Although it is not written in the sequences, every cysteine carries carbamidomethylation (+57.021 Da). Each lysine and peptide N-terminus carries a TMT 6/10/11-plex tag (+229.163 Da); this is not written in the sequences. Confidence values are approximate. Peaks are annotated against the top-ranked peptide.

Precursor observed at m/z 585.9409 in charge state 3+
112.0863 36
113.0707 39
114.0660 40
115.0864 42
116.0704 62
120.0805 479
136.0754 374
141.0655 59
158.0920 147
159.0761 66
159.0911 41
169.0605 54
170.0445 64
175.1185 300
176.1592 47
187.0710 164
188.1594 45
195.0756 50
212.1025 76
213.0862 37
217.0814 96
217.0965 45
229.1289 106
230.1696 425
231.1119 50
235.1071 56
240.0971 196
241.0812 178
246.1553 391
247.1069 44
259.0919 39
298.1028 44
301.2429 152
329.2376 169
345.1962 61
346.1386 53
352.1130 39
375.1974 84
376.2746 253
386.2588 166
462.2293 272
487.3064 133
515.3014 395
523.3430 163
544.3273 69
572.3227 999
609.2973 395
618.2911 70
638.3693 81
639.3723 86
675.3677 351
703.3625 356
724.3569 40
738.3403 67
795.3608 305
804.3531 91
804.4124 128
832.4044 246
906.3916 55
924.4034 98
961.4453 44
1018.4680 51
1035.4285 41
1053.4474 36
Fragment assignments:
R-NH3 immonium 112.0863
F immonium 120.0805
y(1)-NH3 158.0920
int. GE-CO 159.0761
int. GE-H2O 169.0605
y(1) 175.1185
int. GE 187.0710
int. SE 217.0814
int. FS-H2O 217.0965
y(2)-NH3 229.1289
tag ion 230.1696
int. FS 235.1071
int. EE-H2O 241.0812
y(2) 246.1553
int. EE 259.0919
a(1) 301.2429
b(1) 329.2376
y(3) 375.1974
b(2) 386.2588
y(4) 462.2293
a(3) 487.3064
b(3) 515.3014
a(4) 544.3273
b(4) 572.3227
y(5) 609.2973
a(5) 675.3677
b(5) 703.3625
y(6) 738.3403
y(7) 795.3608
a(6) 804.4124
b(6) 832.4044
y(8)-H2O 906.3916
y(8) 924.4034
b(7) 961.4453
b(8) 1018.4680
y(9)-H2O 1035.4285
y(9) 1053.4474
Rank 1: VGEGMEEGEFSEAR - 99%
Chemical formula: C70[13C]4H115N18[15N]O28S | Theoretical neutral mass: 1754.7984 Da | Explained intensity: 76% | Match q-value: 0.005 | Observed mass: 1754.801 Da | Specificity: one end was not made by the enzyme | Stretches of unproven order: none

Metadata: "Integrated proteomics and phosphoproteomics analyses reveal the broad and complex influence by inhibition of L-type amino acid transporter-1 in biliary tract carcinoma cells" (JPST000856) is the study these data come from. Sampled organism(s): Homo sapiens. Recorded for this sample: strain: KKU-100; material: biliary tract cancer cells; extract: whole proteome. Enzyme: trypsin. Which instrument? Q Exactive.